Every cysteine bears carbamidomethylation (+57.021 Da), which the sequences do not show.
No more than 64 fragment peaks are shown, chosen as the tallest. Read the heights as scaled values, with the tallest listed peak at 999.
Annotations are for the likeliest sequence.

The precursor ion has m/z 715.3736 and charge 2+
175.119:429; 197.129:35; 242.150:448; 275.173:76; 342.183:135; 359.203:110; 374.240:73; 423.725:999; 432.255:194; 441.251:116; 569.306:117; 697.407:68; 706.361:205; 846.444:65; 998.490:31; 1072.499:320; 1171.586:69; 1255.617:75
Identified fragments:
mz,ion
175.119,y1
432.255,y4
846.444,y7
423.725,y7^2
242.150,b3
998.490,b10
1255.617,b13
1072.499,y10-NH3
706.361,precursor-H2O^2
Call: AAVVGADERESGLR [90%]
Share of listed intensity explained: 78%
Bond coverage: 4 of 13
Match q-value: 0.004
Organism: Pseudomonas putida
Measured neutral mass: 1428.733 Da

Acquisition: The sample was obtained from Pseudomonas putida KT2440. Sample conditions: strain: PaW85 (KT2440 isogenic); material: whole cells; genotype: rluA deletion; medium: M9 glucose + casamino acids; time: mid-log phase. Protein digestion was performed with trypsin. Recorded on LTQ Orbitrap XL.